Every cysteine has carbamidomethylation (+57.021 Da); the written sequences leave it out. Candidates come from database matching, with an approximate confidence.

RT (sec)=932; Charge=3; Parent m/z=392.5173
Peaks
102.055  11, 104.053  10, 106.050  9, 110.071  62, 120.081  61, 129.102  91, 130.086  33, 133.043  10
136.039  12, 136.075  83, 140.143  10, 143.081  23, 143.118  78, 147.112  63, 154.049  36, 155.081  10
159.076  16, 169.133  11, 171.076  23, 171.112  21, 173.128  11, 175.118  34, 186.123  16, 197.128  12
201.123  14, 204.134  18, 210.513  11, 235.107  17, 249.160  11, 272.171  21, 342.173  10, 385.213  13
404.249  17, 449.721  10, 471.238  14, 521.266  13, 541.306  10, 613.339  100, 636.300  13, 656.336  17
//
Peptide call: SM[Oxidation]GDIDHSLGK [99%]
Molecular formula: C47H78N14O19S
Calculated mass: 1174.5288 Da
Explained intensity: 37%
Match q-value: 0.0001
Protein match: Glutathione S-transferase DHAR1, mitochondrial-like (LOC116296503, A0A6P8HYC5)
Residues: 137-147
Ion assignments:
imm M: 104.053
imm H: 110.071
y1-H2O: 129.102
y1-NH3: 130.086
y1: 147.112
b2-CH4SO: 171.076
y2-H2O: 186.123
y2: 204.134
y7 2+: 385.213
y4: 404.249
y9 2+: 471.238
y5: 541.306
y6: 656.336

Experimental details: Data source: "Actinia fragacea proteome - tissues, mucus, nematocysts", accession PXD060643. Sample from Actinia fragacea. Sample conditions: material: nematocysts; extract: SDT buffer protein extract, trypsin digest. Cleaved with trypsin. Source instrument: Q Exactive HF.